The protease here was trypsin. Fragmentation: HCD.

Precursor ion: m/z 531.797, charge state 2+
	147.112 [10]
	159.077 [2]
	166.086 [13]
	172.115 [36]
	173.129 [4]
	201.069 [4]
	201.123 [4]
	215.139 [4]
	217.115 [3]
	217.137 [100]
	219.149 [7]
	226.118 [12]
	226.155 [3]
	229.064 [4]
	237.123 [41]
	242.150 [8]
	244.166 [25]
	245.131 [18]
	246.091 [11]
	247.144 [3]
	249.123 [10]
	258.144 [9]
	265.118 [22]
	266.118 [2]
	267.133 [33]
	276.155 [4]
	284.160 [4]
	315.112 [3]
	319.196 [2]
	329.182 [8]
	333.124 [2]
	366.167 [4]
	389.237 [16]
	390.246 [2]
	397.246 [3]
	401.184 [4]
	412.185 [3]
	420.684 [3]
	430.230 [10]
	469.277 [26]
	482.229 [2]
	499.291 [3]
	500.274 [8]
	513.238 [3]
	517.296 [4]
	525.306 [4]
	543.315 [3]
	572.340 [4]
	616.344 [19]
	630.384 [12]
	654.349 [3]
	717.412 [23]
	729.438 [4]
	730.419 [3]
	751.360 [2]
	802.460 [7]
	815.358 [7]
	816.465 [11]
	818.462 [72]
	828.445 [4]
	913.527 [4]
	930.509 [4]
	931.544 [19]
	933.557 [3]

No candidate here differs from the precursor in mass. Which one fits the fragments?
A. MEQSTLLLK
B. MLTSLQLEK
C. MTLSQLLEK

(B)
Matches (b and y ions) = 2 for A, 9 for B and 6 for C.

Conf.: 99%
Ions assigned: 217.137 a2 | 818.462 y7 | 717.412 y6 | 931.544 y8 | 245.131 b2 | 389.237 y3 | 630.384 y5 | 147.112 y1 | 430.230 int(TSLQ) | 258.144 y2-H2O | 500.274 y4-NH3 | 242.150 int(LQ) | 329.182 int(SLQ) | 201.123 int(SL) | 276.155 y2 | 215.139 int(LT) | 913.527 y8-H2O | 517.296 y4 | 173.129 int(SL-CO) | 499.291 y4-H2O
Probable co-eluting peptide: MNSLFPQPK (2+), giving 244.166 y2 | 246.091 b2 | 333.124 b3 | 469.277 y4 | 616.344 y5 | 816.465 y7